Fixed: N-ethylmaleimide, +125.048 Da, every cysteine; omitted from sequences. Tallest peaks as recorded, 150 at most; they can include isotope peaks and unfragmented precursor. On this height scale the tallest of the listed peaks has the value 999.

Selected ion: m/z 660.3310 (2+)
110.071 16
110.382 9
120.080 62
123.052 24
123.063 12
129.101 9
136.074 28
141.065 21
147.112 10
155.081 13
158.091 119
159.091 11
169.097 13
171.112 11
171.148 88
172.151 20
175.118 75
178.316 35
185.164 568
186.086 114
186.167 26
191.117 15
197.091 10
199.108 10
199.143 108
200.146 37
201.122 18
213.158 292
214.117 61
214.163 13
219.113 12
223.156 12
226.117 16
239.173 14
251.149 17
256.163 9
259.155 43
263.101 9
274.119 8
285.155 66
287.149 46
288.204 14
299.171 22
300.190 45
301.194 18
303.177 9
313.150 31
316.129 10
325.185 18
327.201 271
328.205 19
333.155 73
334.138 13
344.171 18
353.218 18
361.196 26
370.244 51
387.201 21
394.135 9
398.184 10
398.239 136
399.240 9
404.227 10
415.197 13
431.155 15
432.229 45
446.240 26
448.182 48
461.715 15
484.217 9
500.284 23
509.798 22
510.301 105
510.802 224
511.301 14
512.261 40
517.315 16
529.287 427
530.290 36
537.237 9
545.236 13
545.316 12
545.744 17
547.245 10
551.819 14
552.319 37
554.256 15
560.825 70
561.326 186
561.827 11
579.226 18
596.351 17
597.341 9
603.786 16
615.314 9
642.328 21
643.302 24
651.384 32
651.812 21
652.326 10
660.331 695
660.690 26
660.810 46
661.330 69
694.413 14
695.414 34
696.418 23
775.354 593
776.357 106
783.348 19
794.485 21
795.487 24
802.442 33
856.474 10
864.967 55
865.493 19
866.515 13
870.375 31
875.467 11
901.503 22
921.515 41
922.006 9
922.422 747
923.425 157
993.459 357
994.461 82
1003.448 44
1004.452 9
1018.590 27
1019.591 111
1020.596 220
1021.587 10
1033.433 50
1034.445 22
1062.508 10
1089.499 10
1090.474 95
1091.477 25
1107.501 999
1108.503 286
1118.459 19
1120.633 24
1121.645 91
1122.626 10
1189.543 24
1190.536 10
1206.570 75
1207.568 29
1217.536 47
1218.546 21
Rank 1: IVNAFDMPAWR
Chance of being right: 99%
Modified residues: none; Mass error: -1.3 ppm; Explained intensity: 70%; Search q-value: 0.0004; Precursor neutral mass: 1318.647 Da
Peak identities:
mz,ion
175.118,y1
361.196,y2
529.287,y4
775.354,y6
922.422,y7
461.715,y7^2+
993.459,y8
1107.501,y9
554.256,y9^2+
1206.570,y10
603.786,y10^2+
213.158,b2
327.201,b3
398.239,b4
158.091,y1-NH3
344.171,y2-NH3
512.261,y4-NH3
1089.499,y9-H2O
1090.474,y9-NH3
545.744,y9-NH3^2+
1189.543,y10-NH3
642.328,b6-H2O
643.302,b6-NH3
185.164,a2
370.244,a4
651.812,precursor-NH3^2+
660.331,precursor^2+
169.097,internal PA
186.086,internal NA
191.117,internal AF-CO
214.117,internal VN
219.113,internal AF
263.101,internal FD
285.155,internal VNA
333.155,internal NAF
334.138,internal AFD
448.182,internal NAFD
120.080,Imm-F
159.091,Imm-W
186.167,a2 iso1
214.163,b2 iso1
328.205,b3 iso1
399.240,b4 iso1
530.290,y4 iso1
776.357,y6 iso1
923.425,y7 iso1
994.461,y8 iso1
1091.477,y9-NH3 iso1
1108.503,y9 iso1
1190.536,y10-NH3 iso1
1207.568,y10 iso1

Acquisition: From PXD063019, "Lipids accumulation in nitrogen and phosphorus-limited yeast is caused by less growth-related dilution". The study's record names Yarrowia lipolytica and Rhodotorula toruloides. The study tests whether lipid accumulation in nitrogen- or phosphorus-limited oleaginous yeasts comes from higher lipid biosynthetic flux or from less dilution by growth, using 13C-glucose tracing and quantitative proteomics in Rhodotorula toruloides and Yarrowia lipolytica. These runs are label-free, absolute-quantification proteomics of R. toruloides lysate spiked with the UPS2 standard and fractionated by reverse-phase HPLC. The sample: strain: IFO0880; material: cells; method: label-free data-dependent acquisition, Orbitrap Fusion Lumos. Digestion: trypsin. How were the ions fragmented? By HCD.